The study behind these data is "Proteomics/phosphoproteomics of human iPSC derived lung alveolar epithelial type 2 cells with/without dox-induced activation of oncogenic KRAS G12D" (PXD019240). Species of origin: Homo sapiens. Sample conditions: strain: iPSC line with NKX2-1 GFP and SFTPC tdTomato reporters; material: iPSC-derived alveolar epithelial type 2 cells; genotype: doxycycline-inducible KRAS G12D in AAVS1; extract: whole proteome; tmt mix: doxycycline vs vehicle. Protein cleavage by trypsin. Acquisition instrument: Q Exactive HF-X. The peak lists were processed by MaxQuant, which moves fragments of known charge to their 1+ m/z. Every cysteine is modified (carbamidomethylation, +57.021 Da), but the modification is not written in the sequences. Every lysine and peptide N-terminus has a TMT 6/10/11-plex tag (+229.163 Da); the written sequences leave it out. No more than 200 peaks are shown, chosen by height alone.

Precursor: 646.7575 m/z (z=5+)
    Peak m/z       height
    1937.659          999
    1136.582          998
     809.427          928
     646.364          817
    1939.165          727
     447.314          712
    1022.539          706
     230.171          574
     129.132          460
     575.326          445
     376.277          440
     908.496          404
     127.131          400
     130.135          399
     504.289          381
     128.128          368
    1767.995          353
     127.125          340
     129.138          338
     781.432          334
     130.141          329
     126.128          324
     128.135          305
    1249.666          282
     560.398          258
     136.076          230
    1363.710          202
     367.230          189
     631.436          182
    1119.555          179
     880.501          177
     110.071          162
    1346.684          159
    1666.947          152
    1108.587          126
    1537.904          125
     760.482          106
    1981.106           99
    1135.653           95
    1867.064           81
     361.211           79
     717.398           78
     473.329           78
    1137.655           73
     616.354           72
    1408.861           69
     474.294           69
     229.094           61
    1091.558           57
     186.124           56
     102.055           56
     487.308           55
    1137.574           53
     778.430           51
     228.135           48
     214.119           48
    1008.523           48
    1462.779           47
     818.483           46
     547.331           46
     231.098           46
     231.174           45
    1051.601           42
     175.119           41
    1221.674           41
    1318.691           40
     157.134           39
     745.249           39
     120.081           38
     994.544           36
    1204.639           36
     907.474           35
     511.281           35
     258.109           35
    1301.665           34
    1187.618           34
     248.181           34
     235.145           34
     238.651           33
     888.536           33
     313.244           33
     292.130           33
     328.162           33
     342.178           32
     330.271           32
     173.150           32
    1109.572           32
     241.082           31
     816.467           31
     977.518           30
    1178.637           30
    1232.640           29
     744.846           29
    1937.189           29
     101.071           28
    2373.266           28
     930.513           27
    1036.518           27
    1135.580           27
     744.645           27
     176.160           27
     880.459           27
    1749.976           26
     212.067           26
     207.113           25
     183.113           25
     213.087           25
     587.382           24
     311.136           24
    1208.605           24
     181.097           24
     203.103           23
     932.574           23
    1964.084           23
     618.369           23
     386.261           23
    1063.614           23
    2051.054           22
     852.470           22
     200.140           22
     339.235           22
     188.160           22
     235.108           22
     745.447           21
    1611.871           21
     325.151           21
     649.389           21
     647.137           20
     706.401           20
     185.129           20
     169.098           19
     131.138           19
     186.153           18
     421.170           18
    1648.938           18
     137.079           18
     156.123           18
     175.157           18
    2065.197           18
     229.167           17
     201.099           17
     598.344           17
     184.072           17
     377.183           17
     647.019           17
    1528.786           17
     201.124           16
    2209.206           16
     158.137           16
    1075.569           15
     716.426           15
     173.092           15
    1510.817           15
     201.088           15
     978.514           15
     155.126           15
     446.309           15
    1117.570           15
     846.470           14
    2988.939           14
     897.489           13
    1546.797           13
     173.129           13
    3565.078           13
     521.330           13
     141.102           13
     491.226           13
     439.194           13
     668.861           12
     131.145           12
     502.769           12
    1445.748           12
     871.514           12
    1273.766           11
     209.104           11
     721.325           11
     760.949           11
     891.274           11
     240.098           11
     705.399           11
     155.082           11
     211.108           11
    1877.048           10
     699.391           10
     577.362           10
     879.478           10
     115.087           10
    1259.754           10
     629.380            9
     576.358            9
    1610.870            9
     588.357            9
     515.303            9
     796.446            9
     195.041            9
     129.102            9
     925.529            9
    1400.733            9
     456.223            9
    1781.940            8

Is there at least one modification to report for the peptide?
No, nothing to report.

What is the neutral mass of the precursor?
3228.751 Da, which is the difference m/z − 1.00728 multiplied by 5.

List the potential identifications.
HHAAYVNNLNVTEEKYQEALAK [high, 99%]

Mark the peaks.
| m/z | ion |
|---|---|
| 376.277 | y1 |
| 447.314 | y2 |
| 560.398 | y3 |
| 631.436 | y4 |
| 760.482 | y5 |
| 888.536 | y6 |
| 1051.601 | y7 |
| 1408.861 | y8 |
| 1537.904 | y9 |
| 1666.947 | y10 |
| 1767.995 | y11 |
| 1867.064 | y12 |
| 1981.106 | y13 |
| 367.230 | b1 |
| 504.289 | b2 |
| 575.326 | b3 |
| 809.427 | b5 |
| 908.496 | b6 |
| 1022.539 | b7 |
| 1136.582 | b8 |
| 1249.666 | b9 |
| 1363.710 | b10 |
| 1462.779 | b11 |
| 871.514 | y6-NH3 |
| 1648.938 | y10-H2O |
| 1749.976 | y11-H2O |
| 925.529 | y12-NH3++ |
| 1964.084 | y13-NH3 |
| 502.769 | b7-H2O++ |
| 1119.555 | b8-NH3 |
| 1232.640 | b9-NH3 |
| 1346.684 | b10-NH3 |
| 1445.748 | b11-NH3 |
| 1546.797 | b12-NH3 |
| 339.235 | a1 |
| 547.331 | a3 |
| 781.432 | a5 |
| 880.501 | a6 |
| 994.544 | a7 |
| 1108.587 | a8 |
| 1221.674 | a9 |
| 157.134 | AL-CO internal |
| 173.092 | EA-CO internal |
| 173.129 | VT-CO internal |
| 183.113 | VT-H2O internal |
| 185.129 | AL internal |
| 186.124 | VN-CO internal |
| 200.140 | NL-CO internal |
| 201.088 | EA internal |
| 201.099 | NN-CO internal |
| 201.124 | VT internal |
| 203.103 | TE-CO internal |
| 207.113 | AY-CO internal |
| 209.104 | HA internal |
| 213.087 | TE-H2O internal |
| 214.119 | VN internal |
| 228.135 | NL internal |
| 229.094 | NN internal |
| 231.098 | TE internal |
| 235.108 | AY internal |
| 240.098 | QE-H2O internal |
| 258.109 | QE internal |
| 292.130 | YQ internal |
| 328.162 | VNN internal |
| 342.178 | NNL internal |
| 377.183 | YVN internal |
| 421.170 | YQE internal |
| 456.223 | NNLN internal |
| 487.308 | EK internal |
| 491.226 | YVNN internal |
| 521.330 | KY internal |
| 598.344 | EEK-H2O internal |
| 616.354 | EEK internal |
| 649.389 | KYQ internal |
| 717.398 | TEEK internal |
| 778.430 | EKYQ internal |
| 101.071 | Q immonium |
| 102.055 | E immonium |
| 110.071 | H immonium |
| 136.076 | Y immonium |
| 230.171 | intact tag |
| 126.128 | tag reporter |
| 127.125 | tag reporter |
| 127.131 | tag reporter |
| 128.128 | tag reporter |
| 128.135 | tag reporter |
| 129.132 | tag reporter |
| 129.138 | tag reporter |
| 130.135 | tag reporter |
| 130.141 | tag reporter |
| 131.138 | tag reporter |
| 131.145 | tag reporter |
| 137.079 | Y immonium isotope |
| 231.174 | intact tag isotope |